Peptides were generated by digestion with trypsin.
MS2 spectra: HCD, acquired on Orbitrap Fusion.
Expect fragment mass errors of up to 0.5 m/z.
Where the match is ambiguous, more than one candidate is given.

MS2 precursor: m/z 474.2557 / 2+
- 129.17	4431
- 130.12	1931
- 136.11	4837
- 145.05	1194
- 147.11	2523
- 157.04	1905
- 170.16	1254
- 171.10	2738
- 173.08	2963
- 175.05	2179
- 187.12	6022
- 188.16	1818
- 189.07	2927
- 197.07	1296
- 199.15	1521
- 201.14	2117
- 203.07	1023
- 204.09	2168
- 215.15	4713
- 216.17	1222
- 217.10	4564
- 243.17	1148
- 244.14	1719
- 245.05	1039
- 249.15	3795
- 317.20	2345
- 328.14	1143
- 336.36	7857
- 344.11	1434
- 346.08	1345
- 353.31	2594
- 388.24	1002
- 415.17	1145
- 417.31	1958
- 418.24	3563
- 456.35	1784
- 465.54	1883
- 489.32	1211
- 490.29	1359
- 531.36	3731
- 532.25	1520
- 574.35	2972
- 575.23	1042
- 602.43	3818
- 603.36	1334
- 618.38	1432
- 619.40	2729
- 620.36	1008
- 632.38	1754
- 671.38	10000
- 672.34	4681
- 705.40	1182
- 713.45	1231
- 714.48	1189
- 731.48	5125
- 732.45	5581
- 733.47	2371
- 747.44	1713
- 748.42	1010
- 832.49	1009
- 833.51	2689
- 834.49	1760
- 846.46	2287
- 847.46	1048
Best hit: TDEALTLGK, 99%
Theoretical neutral mass: 946.4971 Da | Mass error: -0.3 ppm | Share of listed intensity explained: 36% | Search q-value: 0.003 | Measured neutral mass: 946.497 Da
Peak identities:
y1-18: 129.17
y1: 147.11
y2-17: 187.12
a2: 189.07
b2-18: 199.15
y2: 204.09
b2: 217.10
y3: 317.20
b3-18: 328.14
b3: 346.08
b4: 417.31
y4: 418.24
p-18(2+): 465.54
y5: 531.36
y5 13C: 532.25
y6: 602.43
y6 13C: 603.36
y7-18: 713.45
y7: 731.48
y8: 846.46
y8 13C: 847.46